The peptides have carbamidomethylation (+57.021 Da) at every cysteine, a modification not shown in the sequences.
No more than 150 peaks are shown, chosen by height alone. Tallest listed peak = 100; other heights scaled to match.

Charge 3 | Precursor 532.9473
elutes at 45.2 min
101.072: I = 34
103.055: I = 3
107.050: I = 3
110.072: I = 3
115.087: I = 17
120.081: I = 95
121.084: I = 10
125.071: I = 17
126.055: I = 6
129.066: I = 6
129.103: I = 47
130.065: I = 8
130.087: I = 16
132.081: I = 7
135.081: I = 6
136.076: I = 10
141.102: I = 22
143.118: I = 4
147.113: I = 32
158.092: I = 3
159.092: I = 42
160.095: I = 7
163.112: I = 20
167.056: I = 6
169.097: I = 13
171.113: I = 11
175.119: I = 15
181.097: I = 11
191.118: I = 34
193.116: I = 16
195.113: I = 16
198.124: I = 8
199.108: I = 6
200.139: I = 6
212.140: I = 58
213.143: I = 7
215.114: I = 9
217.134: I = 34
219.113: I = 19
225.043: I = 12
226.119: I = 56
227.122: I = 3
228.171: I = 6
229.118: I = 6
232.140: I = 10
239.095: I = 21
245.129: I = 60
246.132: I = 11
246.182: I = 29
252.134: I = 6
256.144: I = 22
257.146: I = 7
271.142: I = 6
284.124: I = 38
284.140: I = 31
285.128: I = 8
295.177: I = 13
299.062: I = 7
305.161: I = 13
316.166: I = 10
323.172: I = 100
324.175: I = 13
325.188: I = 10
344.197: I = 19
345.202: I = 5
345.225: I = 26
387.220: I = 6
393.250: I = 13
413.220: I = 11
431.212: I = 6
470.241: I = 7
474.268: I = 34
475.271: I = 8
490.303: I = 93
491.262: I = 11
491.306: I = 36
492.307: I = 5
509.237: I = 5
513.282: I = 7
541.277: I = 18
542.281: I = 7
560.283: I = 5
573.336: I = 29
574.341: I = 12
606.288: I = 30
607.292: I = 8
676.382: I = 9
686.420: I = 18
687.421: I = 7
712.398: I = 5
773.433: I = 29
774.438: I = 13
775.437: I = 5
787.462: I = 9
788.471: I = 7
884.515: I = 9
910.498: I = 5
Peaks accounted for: 147.113: y1 +K, 246.182: y2 +V, 393.250: y3 +F, 490.303: y4 +P, 676.382: y5 +W, 773.433: y6 +P, 387.220: y6(2+), 219.113: b2 +FA, 316.166: b3 +P, 413.220: b4 +P, 541.277: b5 +Q, 129.103: y1-18, 130.087: y1-17, 228.171: y2-18, 191.118: a2, 513.282: a5, 284.124: int PAD, 323.172: int PPQ, 344.197: int PFV, 491.262: int PPQPA, 509.237: int PQPAD, 606.288: int PPQPAD, 101.072: imm(Q), 120.081: imm(F), 159.092: imm(W), 121.084: imm(F) iso1, 160.095: imm(W) iso1, 285.128: int PAD iso1, 324.175: int PPQ iso1, 345.202: int PFV iso1, 491.306: y4 iso1, 492.307: y4 iso2, 542.281: b5 iso1, 607.292: int PPQPAD iso1, 774.438: y6 iso1, 775.437: y6 iso2
Call: FAPPQPADPWPFVK (prob. 99%)
Error: +4.0 ppm
Matched intensity: 51%
Order not shown by the fragments: F1-A2, P6-D8
Probably co-isolated: KAPQVSTPTLVEIGR, charge 3, m/z 532.64; its peaks: 175.119: y1, 200.139: b2, 232.140: y2, 345.225: y3, 474.268: y4, 573.336: y5, 686.420: y6, 712.398: b7, 787.462: y7, 884.515: y8, 910.498: b9

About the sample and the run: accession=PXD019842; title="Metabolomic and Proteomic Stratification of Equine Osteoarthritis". Material from Equus caballus was analysed. Synovial fluid treated with hyaluronidase and filtered; native or ProteoMiner-depleted; trypsin (plus Lys-C for depleted) digestion; nanoLC Q Exactive, 60, 90 or 120 min gradients. Experimental condition: material: synovial fluid; extract: native (no depletion). Peptides were produced with trypsin as the protease. Mass spectrometer: Q Exactive.